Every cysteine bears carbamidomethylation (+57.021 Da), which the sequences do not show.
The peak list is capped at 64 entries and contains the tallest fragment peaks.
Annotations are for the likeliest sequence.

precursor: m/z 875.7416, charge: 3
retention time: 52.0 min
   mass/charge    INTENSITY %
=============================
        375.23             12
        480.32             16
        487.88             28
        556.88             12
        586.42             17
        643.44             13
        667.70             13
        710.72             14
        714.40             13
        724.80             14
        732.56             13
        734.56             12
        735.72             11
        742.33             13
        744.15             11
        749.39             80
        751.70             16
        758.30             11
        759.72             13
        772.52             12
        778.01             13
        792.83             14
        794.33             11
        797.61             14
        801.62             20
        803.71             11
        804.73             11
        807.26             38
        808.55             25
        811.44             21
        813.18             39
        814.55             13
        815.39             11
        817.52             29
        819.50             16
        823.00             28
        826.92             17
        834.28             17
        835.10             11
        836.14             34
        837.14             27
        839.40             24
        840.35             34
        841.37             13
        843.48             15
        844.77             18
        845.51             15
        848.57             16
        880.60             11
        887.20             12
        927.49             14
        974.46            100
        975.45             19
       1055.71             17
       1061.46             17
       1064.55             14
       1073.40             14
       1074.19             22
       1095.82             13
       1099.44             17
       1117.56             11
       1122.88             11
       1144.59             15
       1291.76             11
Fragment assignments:
y6 749.39
y8 +PQ 974.46
y8++ 487.88
y9 +S 1061.46
y12++ +EGS 667.70
y16++ 927.49
y18++ +YE 1073.40
y19++ +V 1122.88
b5 480.32
b6 +Y 643.44
b7 +E 772.52
b10 +EEN 1144.59
b11 +F 1291.76
b15-H2O++ 817.52
y8 13C 975.45
Sequence: VAPLVYEEENFEGSSPQPQYDAR
Certainty: 90%
Formula: C116H169N29O41
Matched intensity: 32%
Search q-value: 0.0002
Protein's organism: Saccharomyces cerevisiae
Precursor neutral mass: 2624.203 Da
Order not shown by the fragments: V1-L4, E8-N10, E12-S14, P16-Q17, P18-R23

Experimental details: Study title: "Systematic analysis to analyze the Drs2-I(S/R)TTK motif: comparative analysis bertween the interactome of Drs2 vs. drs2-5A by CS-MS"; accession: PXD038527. The biological source of the sample is Saccharomyces cerevisiae. The proteins underwent trypsin digestion. Fragmentation: CID; instrument: LTQ Orbitrap Velos. Expect fragment mass errors of up to 0.5 m/z.